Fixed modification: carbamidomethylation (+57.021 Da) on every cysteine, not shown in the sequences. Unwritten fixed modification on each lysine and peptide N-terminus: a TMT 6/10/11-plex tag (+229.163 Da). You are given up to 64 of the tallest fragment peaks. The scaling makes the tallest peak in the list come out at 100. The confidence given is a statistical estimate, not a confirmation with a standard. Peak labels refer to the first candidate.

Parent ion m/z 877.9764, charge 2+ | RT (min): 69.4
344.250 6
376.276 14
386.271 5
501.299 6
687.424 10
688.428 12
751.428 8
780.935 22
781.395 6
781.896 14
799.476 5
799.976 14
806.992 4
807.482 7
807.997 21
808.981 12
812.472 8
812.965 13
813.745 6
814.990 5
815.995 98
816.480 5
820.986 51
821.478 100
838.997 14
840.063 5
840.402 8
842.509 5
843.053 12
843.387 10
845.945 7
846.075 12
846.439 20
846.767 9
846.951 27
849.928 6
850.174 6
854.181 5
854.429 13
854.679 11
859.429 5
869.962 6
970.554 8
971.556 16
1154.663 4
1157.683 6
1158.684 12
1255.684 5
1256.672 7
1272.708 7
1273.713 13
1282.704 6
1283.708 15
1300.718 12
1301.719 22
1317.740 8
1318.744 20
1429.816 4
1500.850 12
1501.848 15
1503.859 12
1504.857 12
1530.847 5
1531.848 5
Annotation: 376.276 y1+ | 386.271 b1+ | 501.299 b2+ | 687.424 y4-H3PO4+ | 816.480 y5-H3PO4+ | 970.554 b6+
Top hit: RDIINES[Phospho]IEK (prob. 0.90)
Elemental formula: C67[13C]8H130N17[15N]2O26P
Calculated mass: 1753.9381 Da
Precursor mass error: +0.1 ppm
Protein: Protein transport protein SEC7, putative (PF3D7_1442900, Q8IL42)
Protein positions: 192-201
Protein's organism: Plasmodium falciparum

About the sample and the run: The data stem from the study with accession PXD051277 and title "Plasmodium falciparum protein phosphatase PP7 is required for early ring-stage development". Source organism: Plasmodium falciparum 3D7. The study examines the role of the calcium-dependent phosphatase PP7 in asexual blood-stage Plasmodium falciparum using a rapamycin-inducible DiCre gene disruption line. Schizonts from vehicle (DMSO) and rapamycin-treated PP7-HA:loxP parasites (five replicates each) were pooled into one TMT10plex set for phosphoproteomics, so each run mixes both conditions. The sample: strain: 3D7 DiCre PP7-HA:loxP; material: schizonts (saponin-lysed parasite pellet); medium: RPMI 1640 with Albumax II in human erythrocytes; extract: SMOAC phosphopeptide enrichment, basic reversed-phase fractionation; tmt channels: vehicle (DMSO) vs rapamycin-induced PP7 disruption, 5 each; fraction: fraction 4. Protease for the digest: trypsin. Which instrument and fragmentation? Orbitrap Eclipse and CID.